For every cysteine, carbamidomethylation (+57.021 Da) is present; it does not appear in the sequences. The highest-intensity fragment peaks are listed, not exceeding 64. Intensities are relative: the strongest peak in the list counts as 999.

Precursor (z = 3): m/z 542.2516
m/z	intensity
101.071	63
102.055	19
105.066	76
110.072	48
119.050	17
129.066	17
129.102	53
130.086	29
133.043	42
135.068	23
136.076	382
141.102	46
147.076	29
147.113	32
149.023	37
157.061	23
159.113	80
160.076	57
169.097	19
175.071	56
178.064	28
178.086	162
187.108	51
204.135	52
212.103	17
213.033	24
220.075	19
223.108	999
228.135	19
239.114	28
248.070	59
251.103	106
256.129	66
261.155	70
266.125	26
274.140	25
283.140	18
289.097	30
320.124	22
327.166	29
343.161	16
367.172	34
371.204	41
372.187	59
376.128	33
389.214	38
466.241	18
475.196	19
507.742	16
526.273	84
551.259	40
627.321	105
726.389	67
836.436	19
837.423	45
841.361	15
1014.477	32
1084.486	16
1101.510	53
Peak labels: none
ID: no reliable match

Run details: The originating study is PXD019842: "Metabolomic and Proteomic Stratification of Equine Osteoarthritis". Sample from Equus caballus. Sample conditions: material: synovial fluid; extract: native (no depletion). Enzyme used for proteolysis: trypsin. These spectra were measured on Q Exactive.